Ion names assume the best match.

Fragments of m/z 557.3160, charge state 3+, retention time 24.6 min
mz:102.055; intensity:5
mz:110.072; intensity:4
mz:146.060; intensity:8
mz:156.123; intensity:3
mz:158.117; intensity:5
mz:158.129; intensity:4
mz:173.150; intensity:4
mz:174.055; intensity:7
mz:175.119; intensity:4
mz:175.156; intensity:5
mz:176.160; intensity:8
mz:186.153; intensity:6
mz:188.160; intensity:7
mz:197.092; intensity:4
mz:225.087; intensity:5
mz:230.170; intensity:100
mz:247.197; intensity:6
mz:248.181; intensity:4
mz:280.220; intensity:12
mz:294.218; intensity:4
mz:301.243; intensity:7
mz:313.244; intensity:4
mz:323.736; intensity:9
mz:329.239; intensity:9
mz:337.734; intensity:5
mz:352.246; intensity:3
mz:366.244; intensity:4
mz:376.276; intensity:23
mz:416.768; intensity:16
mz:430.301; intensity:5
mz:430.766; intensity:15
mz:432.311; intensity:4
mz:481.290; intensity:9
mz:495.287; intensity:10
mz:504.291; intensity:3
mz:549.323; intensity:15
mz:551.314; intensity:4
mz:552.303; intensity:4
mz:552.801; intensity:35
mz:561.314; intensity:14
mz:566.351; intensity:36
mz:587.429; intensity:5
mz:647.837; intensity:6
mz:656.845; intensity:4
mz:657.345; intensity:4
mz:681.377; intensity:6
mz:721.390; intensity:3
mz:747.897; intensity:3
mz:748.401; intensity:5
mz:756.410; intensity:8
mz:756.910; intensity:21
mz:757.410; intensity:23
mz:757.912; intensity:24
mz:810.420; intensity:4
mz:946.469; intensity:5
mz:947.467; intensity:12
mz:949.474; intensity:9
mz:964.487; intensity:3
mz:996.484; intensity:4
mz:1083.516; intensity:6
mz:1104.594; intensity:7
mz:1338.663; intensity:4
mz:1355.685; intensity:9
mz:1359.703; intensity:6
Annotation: 376.276 y1 +K(tmt), 566.351 y2 +W(kyn), 681.377 y3 +D, 810.420 y4 +E, 996.484 y6 +GE, 1083.516 y7 +S, 587.429 b1 +(tmt)-K(tmt), 294.218 b1 2+, 337.734 b2 2+ +S, 366.244 b3 2+ +G, 430.766 b4 2+ +E, 495.287 b5 2+ +E, 1104.594 b6 +D, 552.801 b6 2+, 647.837 b7 2+ +W(kyn), 549.323 y2-NH3, 551.314 prec-H2O 3+, 102.055 imm(E), 230.170 tag ion
Proposed peptide: (tmt)-K(tmt)SGEEDW(kyn)K(tmt) (probable)
Error: -1.8 ppm
Backbone bonds with an ion: 7 of 7
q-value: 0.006
Protein match: Supervillin (Svil, Q8K4L3)
Species: Mus musculus
Precursor neutral mass: 1668.926 Da

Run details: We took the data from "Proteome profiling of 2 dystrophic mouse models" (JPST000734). The biological material was derived from Mus musculus. Sample conditions: strain: C57BL/6 background; material: tibialis anterior muscle; health: mixed: healthy and Duchenne muscular dystrophy models; multiplexed genotypes: wild type, mdx, mdx52 (3 mice each); fraction: IEF fraction 67. Digestion of the proteins employed trypsin. Data were collected with HCD fragmentation on Q Exactive.